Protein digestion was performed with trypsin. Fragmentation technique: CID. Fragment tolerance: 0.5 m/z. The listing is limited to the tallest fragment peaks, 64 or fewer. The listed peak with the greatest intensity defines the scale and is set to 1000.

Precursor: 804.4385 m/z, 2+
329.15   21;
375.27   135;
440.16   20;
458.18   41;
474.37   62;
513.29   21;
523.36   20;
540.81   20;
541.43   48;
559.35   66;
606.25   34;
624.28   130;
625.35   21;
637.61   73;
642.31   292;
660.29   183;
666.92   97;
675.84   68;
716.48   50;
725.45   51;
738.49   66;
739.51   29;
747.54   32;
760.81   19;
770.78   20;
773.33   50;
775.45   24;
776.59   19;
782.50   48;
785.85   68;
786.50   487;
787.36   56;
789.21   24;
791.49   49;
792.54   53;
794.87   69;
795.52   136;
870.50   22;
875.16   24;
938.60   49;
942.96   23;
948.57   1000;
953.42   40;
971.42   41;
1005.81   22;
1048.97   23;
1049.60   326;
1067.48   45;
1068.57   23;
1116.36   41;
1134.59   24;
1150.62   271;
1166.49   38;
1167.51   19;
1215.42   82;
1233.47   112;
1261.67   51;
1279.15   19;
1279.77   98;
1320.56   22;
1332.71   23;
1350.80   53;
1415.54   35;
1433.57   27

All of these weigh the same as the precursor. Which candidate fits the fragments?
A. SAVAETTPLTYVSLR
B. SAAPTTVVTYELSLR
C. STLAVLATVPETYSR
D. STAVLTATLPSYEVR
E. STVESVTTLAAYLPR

A

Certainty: secure, 99%
Peak labels:
* 375.27 = y3
* 474.37 = y4
* 738.49 = y6
* 948.57 = y8
* 1049.60 = y9
* 1150.62 = y10
* 1279.77 = y11
* 1350.80 = y12
* 725.45 = y13^2+
* 329.15 = b4
* 458.18 = b5
* 559.35 = b6
* 660.29 = b7
* 870.50 = b9
* 971.42 = b10
* 1134.59 = b11
* 1261.67 = y11-H2O
* 1332.71 = y12-H2O
* 666.92 = y12-H2O^2+
* 440.16 = b5-H2O
* 541.43 = b6-H2O
* 642.31 = b7-H2O
* 795.52 = precursor-H2O^2+